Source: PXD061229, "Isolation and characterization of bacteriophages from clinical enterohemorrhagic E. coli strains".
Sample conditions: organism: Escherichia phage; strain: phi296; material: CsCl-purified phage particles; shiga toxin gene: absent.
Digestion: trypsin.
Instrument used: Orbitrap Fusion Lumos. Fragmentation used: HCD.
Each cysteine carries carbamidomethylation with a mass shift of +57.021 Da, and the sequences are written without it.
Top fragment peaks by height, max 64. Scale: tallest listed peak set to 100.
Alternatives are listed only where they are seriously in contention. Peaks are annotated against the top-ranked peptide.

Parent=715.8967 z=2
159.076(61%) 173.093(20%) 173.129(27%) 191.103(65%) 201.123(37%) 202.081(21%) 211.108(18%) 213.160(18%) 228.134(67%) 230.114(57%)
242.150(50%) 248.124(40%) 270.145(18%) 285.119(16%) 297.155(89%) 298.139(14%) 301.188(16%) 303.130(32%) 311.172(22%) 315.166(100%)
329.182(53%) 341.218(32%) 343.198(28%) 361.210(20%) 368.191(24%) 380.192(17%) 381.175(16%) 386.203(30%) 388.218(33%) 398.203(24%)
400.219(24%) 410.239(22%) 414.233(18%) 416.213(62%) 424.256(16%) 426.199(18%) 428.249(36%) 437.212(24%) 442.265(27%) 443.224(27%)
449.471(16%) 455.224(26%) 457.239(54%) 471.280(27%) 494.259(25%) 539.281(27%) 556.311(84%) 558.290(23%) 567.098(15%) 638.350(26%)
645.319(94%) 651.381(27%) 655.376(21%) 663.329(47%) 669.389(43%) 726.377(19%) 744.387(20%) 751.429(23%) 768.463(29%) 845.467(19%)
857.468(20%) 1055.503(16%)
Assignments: {"int(TG)": 159.076, "y2-H2O": 173.093, "int(SL-CO)": 173.129, "y2": 191.103, "int(SL)": 201.123, "int(NS)": 202.081, "b2-NH3": 211.108, "int(LV)": 213.160, "b2": 228.134, "y3-H2O": 230.114, "int(LQ)": 242.150, "y3": 248.124, "b3-H2O": 297.155, "b3-NH3": 298.139, "int(STGG)": 303.130, "int(SLQ-H2O)": 311.172, "b3": 315.166, "int(SLQ)": 329.182, "int(QLV)": 341.218, "y4-H2O": 343.198, "y4": 361.210, "y5-H2O": 400.219, "b4-H2O": 410.239, "b4": 428.249, "int(SLQL)": 442.265, "int(NSLQ)": 443.224, "y6-H2O": 457.239, "b5-NH3": 539.281, "b5": 556.311, "y7-H2O": 558.290, "y8-H2O": 645.319, "b6-H2O": 651.381, "y8": 663.329, "b6": 669.389, "y9-H2O": 744.387, "b7-NH3": 751.429, "b7": 768.463, "y10-H2O": 857.468}
Ranked matches:
- INSLQLVSTGGLGTA: almost certain
PTMs: none | Formula: C61H107N17O22 | Error: +0.8 ppm | Bond coverage: 9 of 14 | Observed mass: 1429.779 Da | Residues whose order the peaks leave open: I1-N2, S8-G11, T14-A15